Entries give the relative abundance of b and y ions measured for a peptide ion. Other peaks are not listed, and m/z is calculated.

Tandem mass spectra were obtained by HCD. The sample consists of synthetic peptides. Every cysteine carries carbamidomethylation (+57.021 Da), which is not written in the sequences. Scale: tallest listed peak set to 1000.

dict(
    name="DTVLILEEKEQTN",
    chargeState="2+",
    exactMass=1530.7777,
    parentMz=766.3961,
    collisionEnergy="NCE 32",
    moz=[133.061, 217.082, 234.108, 316.150, 362.167, 429.234, 491.210, 542.318, 619.305, 655.403, 700.369, 748.347, 877.390, 913.488, 990.474, 1103.558, 1170.625, 1216.642, 1298.684],
    h=[215, 308, 200, 1000, 31, 815, 31, 215, 185, 62, 15, 261, 200, 15, 338, 138, 46, 46, 31],
    label=["y1", "b2", "y2", "b3", "y3", "b4", "y4", "b5", "y5", "b6", "b12^2+", "y6", "y7", "b8", "y8", "y9", "b10", "y10", "b11"]
)

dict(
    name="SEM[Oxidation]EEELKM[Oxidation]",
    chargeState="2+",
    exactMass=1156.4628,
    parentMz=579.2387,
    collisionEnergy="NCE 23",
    moz=[166.053, 217.082, 294.148, 364.117, 407.232, 471.201, 493.160, 496.716, 535.723, 536.275, 622.202, 665.317, 751.245, 794.360, 864.329, 941.395, 992.424],
    h=[500, 350, 510, 150, 230, 1000, 140, 10, 90, 210, 150, 240, 210, 380, 340, 490, 160],
    label=["y1", "b2", "y2", "b3", "y3", "y7^2+", "b4", "b8^2+", "y8^2+", "y4", "b5", "y5", "b6", "y6", "b7", "y7", "b8"]
)

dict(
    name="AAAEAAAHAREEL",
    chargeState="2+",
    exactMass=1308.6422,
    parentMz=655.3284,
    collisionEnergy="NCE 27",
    moz=[132.102, 143.081, 214.119, 261.145, 343.161, 377.696, 390.187, 413.214, 414.198, 448.733, 460.738, 484.251, 485.235, 525.260, 546.288, 548.773, 556.273, 584.291, 589.781, 617.325, 619.810, 693.331, 754.384, 764.369, 825.421, 896.458, 920.470, 967.496, 1049.512, 1096.538, 1167.575],
    h=[20, 260, 330, 20, 420, 30, 30, 30, 360, 150, 90, 380, 400, 190, 220, 390, 230, 940, 1000, 460, 330, 270, 850, 150, 790, 720, 50, 560, 20, 200, 120],
    label=["y1", "b2", "b3", "y2", "b4", "y6^2+", "y3", "y7^2+", "b5", "y8^2+", "b10^2+", "y9^2+", "b6", "b11^2+", "y4", "y10^2+", "b7", "y11^2+", "b12^2+", "y5", "y12^2+", "b8", "y6", "b9", "y7", "y8", "b10", "y9", "b11", "y10", "y11"]
)

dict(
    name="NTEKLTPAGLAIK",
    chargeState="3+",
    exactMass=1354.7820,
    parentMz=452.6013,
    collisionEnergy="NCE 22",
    moz=[147.113, 216.098, 251.173, 260.197, 331.234, 335.218, 344.187, 345.140, 385.742, 392.714, 428.232, 444.318, 473.235, 501.340, 506.332, 570.853, 572.377, 586.320, 621.377, 669.429, 687.367, 770.477, 883.561, 912.479],
    h=[50, 100, 10, 20, 50, 1000, 110, 10, 50, 40, 30, 20, 20, 280, 30, 180, 190, 110, 150, 630, 240, 30, 30, 10],
    label=["y1", "b2", "y5^2+", "y2", "y3", "y7^2+", "b6^2+", "b3", "y8^2+", "b7^2+", "b8^2+", "y4", "b4", "y5", "y10^2+", "y11^2+", "y6", "b5", "y12^2+", "y7", "b6", "y8", "y9", "b9"]
)

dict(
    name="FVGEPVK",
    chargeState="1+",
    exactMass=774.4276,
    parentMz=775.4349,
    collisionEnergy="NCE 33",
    moz=[147.113, 246.181, 247.144, 304.166, 343.234, 433.208, 472.277, 529.298, 628.366, 629.329],
    h=[230, 70, 130, 130, 1000, 60, 30, 220, 40, 50],
    label=["y1", "y2", "b2", "b3", "y3", "b4", "y4", "y5", "y6", "b6"]
)

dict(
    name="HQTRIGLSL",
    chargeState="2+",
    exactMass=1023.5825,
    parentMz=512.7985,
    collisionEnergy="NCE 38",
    moz=[110.071, 132.102, 219.134, 262.140, 266.125, 347.193, 403.735, 447.251, 523.274, 658.425, 693.379, 759.472, 806.463, 887.531],
    h=[1000, 70, 130, 40, 110, 80, 60, 60, 30, 40, 60, 410, 50, 620],
    label=["imm. H", "y1", "y2", "b4^2+", "b2", "b6^2+", "b7^2+", "b8^2+", "b4", "y6", "b6", "y7", "b7", "y8"]
)

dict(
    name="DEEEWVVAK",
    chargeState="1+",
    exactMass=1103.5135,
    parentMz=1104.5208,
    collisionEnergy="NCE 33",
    moz=[147.113, 218.150, 245.077, 317.218, 374.119, 416.287, 503.162, 602.366, 689.241, 731.409, 788.310, 860.451, 887.378, 958.415, 989.494],
    h=[100, 180, 270, 370, 400, 280, 1000, 150, 710, 40, 420, 20, 90, 30, 20],
    label=["y1", "y2", "b2", "y3", "b3", "y4", "b4", "y5", "b5", "y6", "b6", "y7", "b7", "b8", "y8"]
)

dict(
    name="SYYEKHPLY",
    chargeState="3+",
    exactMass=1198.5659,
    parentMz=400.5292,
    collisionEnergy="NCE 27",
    moz=[182.081, 251.103, 295.165, 392.218, 393.711, 404.685, 453.211, 475.243, 529.277, 556.774, 657.372, 786.414, 808.362, 949.478],
    h=[1000, 204, 143, 347, 61, 61, 61, 755, 82, 286, 204, 347, 82, 82],
    label=["y1", "b2", "y2", "y3", "y6^2+", "b6^2+", "b7^2+", "y7^2+", "y4", "y8^2+", "y5", "y6", "b6", "y7"]
)

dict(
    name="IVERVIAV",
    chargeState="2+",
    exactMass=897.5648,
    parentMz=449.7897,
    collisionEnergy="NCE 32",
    moz=[118.086, 189.123, 213.160, 249.655, 299.190, 498.303, 557.377, 597.372, 686.420, 710.456, 781.493, 785.488],
    h=[300, 250, 140, 20, 50, 210, 80, 370, 1000, 320, 290, 690],
    label=["y1", "y2", "b2", "b4^2+", "b5^2+", "b4", "y5", "b5", "y6", "b6", "b7", "y7"]
)

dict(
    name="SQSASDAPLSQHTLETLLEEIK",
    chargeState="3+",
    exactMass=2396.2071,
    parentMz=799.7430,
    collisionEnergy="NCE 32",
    moz=[147.113, 216.098, 260.197, 303.130, 374.167, 389.239, 518.282, 631.366, 663.369, 744.450, 770.914, 827.457, 845.498, 875.983, 911.501, 969.015, 974.540, 1004.995, 1012.531, 1048.050, 1087.625, 1091.566, 1188.672, 1325.731, 1453.790, 1750.958],
    h=[120, 1000, 230, 230, 10, 100, 140, 110, 60, 40, 120, 40, 90, 660, 340, 130, 80, 10, 320, 160, 120, 480, 170, 180, 40, 60],
    label=["y1", "b2", "y2", "b3", "b4", "y3", "y4", "y5", "y11^2+", "y6", "y13^2+", "y14^2+", "y7", "y15^2+", "y16^2+", "y17^2+", "y8", "b19^2+", "y18^2+", "y19^2+", "y9", "y20^2+", "y10", "y11", "y12", "y15"]
)